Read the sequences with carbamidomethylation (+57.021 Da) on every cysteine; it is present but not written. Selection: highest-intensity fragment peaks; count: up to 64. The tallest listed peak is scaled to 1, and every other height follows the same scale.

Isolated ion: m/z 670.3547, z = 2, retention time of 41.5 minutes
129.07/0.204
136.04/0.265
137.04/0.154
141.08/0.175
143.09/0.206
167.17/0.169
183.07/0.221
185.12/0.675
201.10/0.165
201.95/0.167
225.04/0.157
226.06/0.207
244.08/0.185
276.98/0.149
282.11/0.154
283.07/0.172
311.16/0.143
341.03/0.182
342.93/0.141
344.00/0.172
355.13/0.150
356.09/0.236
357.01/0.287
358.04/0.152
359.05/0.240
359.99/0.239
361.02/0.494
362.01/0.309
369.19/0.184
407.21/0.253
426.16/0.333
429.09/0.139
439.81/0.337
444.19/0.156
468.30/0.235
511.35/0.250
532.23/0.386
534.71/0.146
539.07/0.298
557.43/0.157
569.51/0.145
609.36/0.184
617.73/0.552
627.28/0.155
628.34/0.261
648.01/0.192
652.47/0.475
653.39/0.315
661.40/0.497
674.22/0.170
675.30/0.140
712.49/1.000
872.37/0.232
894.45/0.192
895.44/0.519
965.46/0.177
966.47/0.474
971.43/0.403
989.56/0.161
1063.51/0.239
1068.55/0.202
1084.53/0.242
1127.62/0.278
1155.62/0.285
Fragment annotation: 185.12 y1 +R(+10), 369.19 y3 +LA, 468.30 y4 +V, 712.49 y6 +PF, 357.01 y6++, 439.81 y7++ +R(+10), 201.95 b3 +SGG, 628.34 b6 +MER(+10), 872.37 b8 +PF, 971.43 b9 +V, 1084.53 b10 +L, 1155.62 b11 +A, 167.17 y1-H2O, 989.56 y8-H2O, 444.19 b5-H2O, 1127.62 a11, 661.40 precursor-H2O++
Putative IDs: {"SGGMER(+10)PFVLAR(+10)": 0.99}
Chemical formula: C45[13C]12H94N10[15N]8O16S; Precursor error: -2.4 ppm; Matched intensity: 34%; Protein: Neutral alpha-glucosidase AB (GANAB, Q14697); Residues: 591-602; Protein's organism: Homo sapiens; Order not fixed by the main ion series: S1-G3, M4-E5, P7-F8

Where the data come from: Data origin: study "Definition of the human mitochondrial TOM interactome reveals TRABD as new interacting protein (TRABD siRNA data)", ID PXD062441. Source species: Homo sapiens. Recorded for this sample: strain: HEK293 Flp-In T-REx; material: whole cell lysate; medium: SILAC DMEM high glucose with 10% dialyzed FBS; time: 72 h after siRNA transfection; silac mix: TRABD siRNA versus non-targeting siRNA. enzyme=trypsin. Setup: Orbitrap Ascend, HCD. Low-resolution MS/MS; allow 0.5 m/z on fragment masses.